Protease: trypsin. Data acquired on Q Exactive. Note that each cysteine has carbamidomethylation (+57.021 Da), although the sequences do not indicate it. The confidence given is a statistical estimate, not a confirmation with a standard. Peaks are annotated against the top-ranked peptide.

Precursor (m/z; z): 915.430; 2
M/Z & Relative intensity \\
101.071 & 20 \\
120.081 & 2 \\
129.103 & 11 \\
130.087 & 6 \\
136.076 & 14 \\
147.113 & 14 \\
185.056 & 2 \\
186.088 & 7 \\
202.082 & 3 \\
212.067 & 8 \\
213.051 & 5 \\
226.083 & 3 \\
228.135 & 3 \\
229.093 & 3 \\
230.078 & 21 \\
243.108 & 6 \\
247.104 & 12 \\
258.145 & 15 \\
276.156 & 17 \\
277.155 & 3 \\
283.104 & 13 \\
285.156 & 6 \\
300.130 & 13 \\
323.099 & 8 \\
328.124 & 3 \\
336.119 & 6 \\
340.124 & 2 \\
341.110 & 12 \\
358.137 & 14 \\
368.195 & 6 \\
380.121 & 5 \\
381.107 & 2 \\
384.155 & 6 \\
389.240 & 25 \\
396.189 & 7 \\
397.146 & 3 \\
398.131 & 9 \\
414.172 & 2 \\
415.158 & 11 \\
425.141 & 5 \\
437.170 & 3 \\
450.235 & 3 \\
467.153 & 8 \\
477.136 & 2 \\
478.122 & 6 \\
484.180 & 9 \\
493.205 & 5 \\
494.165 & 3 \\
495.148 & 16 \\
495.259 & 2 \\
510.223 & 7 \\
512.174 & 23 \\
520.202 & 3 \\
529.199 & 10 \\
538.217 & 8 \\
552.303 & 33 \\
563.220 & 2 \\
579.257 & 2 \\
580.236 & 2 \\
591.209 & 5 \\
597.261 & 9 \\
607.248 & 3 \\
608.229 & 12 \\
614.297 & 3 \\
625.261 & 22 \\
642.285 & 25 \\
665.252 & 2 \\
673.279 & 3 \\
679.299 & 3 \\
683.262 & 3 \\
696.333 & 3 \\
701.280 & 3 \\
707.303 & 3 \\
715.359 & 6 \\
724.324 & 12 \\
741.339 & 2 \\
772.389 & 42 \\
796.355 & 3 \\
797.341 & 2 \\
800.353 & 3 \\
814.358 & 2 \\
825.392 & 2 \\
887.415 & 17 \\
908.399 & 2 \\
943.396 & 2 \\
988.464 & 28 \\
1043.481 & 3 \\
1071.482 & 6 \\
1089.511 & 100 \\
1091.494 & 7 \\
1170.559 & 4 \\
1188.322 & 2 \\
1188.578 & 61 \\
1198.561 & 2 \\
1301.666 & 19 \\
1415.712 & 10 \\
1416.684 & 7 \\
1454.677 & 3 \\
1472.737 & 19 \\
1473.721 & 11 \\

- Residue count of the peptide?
  16 residues long.

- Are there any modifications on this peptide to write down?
  No.

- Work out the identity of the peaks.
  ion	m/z
y1 +K	147.113
y2 +E	276.156
y3 +L	389.240
y4 +Y	552.303
y6 +GY	772.389
y7 +D	887.415
y8 +T	988.464
y9 +T	1089.511
y10 +V	1188.578
y11 +L	1301.666
y12 +N	1415.712
y13 +G	1472.737
b2 +DN	230.078
b3 +Q	358.137
b4 +G	415.158
b5 +N	529.199
b6 +L	642.285
y1-18	129.103
y1-17	130.087
y2-18	258.145
y10-18	1170.559
b2-18	212.067
b2-17	213.051
b3-18	340.124
b3-17	341.110
b4-18	397.146
b4-17	398.131
b5-17	512.174
b6-17	625.261
b7-17	724.324
a2	202.082
internal QG	186.088
internal NL	228.135
internal NQ	243.108
internal YL	277.155
internal GNL	285.156
internal NQG	300.130
internal DGY	336.119
internal GYY	384.155
internal NQGN	414.172
internal TDGY	437.170
imm Q	101.071
imm Y	136.076

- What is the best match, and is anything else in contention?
    DNQGNLVTTDGYYLEK	confident, 99%

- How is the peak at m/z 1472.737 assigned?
  The peak at m/z 1472.737 is the ion y13, which here means the last 13 residues (GNLVTTDGYYLEK), charge 1+.

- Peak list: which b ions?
  b2, b3, b4, b5 and b6.